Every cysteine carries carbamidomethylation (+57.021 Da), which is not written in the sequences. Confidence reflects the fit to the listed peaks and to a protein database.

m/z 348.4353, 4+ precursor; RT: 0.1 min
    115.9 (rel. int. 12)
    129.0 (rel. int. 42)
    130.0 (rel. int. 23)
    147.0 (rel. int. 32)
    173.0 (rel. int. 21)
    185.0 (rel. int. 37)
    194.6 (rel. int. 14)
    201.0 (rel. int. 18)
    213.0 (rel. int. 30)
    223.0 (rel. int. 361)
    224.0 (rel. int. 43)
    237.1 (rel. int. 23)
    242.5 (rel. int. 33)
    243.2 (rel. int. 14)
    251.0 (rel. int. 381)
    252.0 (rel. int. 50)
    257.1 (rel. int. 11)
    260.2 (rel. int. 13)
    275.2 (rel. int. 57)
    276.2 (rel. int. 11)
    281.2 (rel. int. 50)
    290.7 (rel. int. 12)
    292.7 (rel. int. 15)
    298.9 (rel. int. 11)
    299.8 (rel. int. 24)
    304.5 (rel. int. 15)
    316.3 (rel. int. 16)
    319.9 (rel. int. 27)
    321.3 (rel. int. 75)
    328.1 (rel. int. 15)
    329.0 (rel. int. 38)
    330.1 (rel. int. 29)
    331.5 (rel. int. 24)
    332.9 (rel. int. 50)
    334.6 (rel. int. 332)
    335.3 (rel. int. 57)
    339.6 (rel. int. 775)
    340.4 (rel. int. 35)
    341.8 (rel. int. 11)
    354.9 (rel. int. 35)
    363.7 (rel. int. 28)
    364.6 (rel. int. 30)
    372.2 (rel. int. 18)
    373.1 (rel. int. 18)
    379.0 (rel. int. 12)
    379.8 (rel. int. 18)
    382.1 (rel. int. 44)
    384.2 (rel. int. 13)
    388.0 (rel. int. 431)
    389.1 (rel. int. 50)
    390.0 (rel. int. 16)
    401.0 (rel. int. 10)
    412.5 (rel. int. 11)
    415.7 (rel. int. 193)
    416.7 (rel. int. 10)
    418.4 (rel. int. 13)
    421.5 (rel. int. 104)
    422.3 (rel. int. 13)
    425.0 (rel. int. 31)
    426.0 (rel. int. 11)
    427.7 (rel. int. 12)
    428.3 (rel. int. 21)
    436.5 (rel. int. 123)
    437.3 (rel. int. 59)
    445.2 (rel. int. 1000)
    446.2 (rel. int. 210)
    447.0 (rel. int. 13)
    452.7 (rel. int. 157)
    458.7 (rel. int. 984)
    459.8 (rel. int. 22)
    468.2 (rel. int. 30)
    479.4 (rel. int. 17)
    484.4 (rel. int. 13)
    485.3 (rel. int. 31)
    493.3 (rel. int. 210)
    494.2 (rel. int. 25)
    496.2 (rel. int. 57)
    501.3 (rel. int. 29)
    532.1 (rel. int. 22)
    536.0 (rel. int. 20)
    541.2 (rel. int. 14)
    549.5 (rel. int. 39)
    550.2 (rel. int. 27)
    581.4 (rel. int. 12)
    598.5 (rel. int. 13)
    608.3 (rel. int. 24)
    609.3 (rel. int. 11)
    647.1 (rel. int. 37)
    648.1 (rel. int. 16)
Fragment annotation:
ion	m/z
y1	147.0
y2	275.2
y8+++	334.6
y9+++ or y3	388.0
b10+++ or y10-H2O+++	415.7
y7++	421.5
b7-H2O++	436.5
b8-H2O++	493.3
b4	550.2
Proposed peptide: QTCCDKPLLKK
Estimated confidence: very strong, 99%
Modifications: only the fixed ones
Elemental formula: C58H103N17O18S2
Mass error: +0.9 ppm
Intensity explained: 21%
Bond coverage: 4 of 10
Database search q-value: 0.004
From protein: Albumin (Alb, P07724)
Protein's organism: Mus musculus
Termini: one end was not made by the enzyme

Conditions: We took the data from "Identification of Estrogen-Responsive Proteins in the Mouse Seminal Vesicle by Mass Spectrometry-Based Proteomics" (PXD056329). The material is from Mus musculus. Sample details: strain: CD-1; material: seminal vesicle; health: orchidectomized; treatment: vehicle (corn oil); time: 5 days daily injection, 24 h after last dose. The sample was digested using trypsin. Instrument | LTQ Orbitrap Velos. Low-resolution MS/MS; allow 0.5 m/z on fragment masses.